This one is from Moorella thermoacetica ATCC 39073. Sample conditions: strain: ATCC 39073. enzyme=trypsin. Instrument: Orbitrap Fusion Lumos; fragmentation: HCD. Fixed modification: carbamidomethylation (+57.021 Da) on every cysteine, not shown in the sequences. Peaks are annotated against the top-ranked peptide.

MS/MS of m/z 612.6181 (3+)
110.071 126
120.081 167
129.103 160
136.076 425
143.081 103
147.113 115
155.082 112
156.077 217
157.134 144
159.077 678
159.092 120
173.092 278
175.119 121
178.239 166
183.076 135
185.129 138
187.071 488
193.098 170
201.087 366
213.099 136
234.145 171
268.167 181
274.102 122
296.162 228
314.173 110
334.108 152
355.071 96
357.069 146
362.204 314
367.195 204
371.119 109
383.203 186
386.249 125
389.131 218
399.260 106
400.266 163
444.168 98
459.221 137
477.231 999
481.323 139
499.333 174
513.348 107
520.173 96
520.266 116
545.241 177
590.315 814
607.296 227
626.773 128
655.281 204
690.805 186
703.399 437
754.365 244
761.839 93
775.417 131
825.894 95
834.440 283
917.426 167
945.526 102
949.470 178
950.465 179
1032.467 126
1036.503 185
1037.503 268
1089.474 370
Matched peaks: 156.077 is y1 | 213.099 is y2 | 383.203 is y4 | 520.266 is y5 | 607.296 is y6 | 754.365 is y7 | 917.426 is y8 | 459.221 is y8++ | 1032.467 is y9 | 1089.474 is y10 | 545.241 is y10++ | 626.773 is y11++ | 655.281 is y12++ | 690.805 is y13++ | 761.839 is y15++ | 201.087 is b2 | 314.173 is b3 | 183.076 is b2-H2O | 296.162 is b3-H2O | 367.195 is b4-H2O | 173.092 is a2 | 110.071 is H immonium | 120.081 is F immonium | 136.076 is Y immonium
Top candidate: EAIAAAGYGDYFSHGLGH
P(correct): 99%
Competing matches: none
PTMs: none | Calculated monoisotopic mass: 1834.8275 Da | Intensity explained: 35% | Backbone bonds with an ion: 14 of 17 | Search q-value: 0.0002 | Peptide ends: one end was not made by the enzyme | Order taken from the database: E1-A2, G15-L16